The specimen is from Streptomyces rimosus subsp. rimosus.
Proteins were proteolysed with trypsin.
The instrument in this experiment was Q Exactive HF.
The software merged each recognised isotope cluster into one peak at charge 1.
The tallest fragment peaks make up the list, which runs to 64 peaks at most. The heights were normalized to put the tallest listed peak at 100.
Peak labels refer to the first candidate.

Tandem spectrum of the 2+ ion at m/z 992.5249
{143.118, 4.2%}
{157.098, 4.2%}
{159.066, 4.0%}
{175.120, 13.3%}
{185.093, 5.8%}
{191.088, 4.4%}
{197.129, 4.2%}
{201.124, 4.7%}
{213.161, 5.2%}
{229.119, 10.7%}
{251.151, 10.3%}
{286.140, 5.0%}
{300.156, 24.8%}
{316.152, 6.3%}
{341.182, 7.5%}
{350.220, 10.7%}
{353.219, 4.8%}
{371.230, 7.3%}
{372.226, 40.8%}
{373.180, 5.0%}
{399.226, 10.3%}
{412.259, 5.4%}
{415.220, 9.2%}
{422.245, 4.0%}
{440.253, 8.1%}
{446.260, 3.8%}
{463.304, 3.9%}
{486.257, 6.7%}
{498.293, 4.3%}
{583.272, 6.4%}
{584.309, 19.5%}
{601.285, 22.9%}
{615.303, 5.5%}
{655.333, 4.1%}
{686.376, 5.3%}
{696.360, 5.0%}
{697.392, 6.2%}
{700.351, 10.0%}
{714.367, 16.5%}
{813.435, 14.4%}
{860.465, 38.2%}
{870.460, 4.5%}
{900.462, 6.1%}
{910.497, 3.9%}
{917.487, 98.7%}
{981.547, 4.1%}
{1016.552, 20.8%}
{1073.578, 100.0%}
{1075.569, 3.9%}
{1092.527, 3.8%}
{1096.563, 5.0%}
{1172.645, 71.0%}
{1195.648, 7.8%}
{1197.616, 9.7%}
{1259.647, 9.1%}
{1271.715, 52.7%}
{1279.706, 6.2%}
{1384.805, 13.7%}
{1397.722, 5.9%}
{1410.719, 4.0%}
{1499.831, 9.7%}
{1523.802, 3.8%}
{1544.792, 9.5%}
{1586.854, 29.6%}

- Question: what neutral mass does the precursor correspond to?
  1983.035 Da, found by subtracting 1.00728 from the m/z and multiplying the difference by 2.

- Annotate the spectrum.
  y4 (372.226), y6 (584.309), y17-18^2 (813.435), y13 (1197.616), y16 (1544.792), b5 (440.253), b4 (341.182), y7 (697.392), y15 (1397.722), b2 (185.093), a5 (412.259), y12 (1096.563), y2-17 (201.124), b9-18 (870.460), a2 (157.098), y11 (981.547), b5-18 (422.245), y10 (910.497)

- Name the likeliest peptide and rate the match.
  SPVGVFSLTDAGGVLPDPGAK
Confidence: 99%
Could also be: none close

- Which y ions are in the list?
  y4, y6, y7, y10, y11, y12, y13, y15 and y16.

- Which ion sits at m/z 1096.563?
  Ion: y12. m/z: 1096.563. Corresponds to the last 12 residues (DAGGVLPDPGAK), charge 1+.

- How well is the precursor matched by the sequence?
  Error in ppm: +2.0 (calculated m/z 992.5229).

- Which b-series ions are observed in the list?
  b2, b4 and b5.